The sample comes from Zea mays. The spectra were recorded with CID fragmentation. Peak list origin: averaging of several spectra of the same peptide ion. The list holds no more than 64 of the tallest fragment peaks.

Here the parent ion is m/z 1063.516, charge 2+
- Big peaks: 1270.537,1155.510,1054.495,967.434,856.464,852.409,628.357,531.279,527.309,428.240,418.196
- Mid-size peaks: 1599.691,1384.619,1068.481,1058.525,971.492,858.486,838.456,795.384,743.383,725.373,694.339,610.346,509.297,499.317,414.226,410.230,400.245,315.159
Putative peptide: GGSLLVTDLDSTN[Deamidated]GTYINER
Estimated probability: 0.99
Chemical formula: C89H144N24O36
Theoretical neutral mass: 2125.0175 Da
Explained intensity: 95%
Order not fixed by the main ion series: G1-L4, N18-R20
Labelled peaks:
315.16,b4
400.25,a5
410.23,b5-H2O
418.20,y3
428.24,b5
499.32,a6
509.30,b6-H2O
527.31,b6
531.28,y4
610.35,b7-H2O
628.36,b7
694.34,y5
725.37,b8-H2O
743.38,b8
795.38,y6
838.46,b9-H2O
852.41,y7
856.46,b9
967.43,y8
971.49,b10
1054.50,p-H2O++
1058.53,b11
1068.48,y9
1155.51,y10
1270.54,y11
1599.69,y14